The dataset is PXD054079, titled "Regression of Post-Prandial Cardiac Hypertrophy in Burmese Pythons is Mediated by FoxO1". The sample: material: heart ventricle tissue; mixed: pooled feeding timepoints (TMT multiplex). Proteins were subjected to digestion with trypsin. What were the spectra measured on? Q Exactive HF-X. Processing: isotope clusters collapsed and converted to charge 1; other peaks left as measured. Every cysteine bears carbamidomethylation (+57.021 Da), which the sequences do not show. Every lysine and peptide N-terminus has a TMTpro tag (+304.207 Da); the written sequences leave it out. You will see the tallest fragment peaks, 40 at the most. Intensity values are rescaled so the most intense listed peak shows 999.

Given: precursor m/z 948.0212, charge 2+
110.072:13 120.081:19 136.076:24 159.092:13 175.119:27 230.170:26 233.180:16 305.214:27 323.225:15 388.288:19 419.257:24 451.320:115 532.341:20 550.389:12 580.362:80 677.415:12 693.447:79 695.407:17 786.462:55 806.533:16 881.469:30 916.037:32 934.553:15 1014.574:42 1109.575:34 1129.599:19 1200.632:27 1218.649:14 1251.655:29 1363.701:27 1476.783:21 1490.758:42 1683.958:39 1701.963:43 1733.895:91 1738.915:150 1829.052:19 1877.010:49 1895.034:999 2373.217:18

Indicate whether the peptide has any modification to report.
No, none to report.

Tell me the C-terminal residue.
Residue: arginine (R).

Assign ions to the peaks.
136.076  imm(Y)
159.092  imm(W)
175.119  y1
305.214  tag ion
419.257  b1
532.341  b2
695.407  b3
786.462  y7
881.469  b5
1014.574  y9
1109.575  b7
1129.599  y10
1200.632  y11
1251.655  b9
1363.701  y12
1476.783  y13
1895.034  precursor

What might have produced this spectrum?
{"NLYADIDAAWVALR": 0.99}

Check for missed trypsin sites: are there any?
None were missed.

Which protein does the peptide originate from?
Alpha/beta hydrolase domain-containing protein 17B (ABHD17B, A0A9F2R346), residues 141 to 154.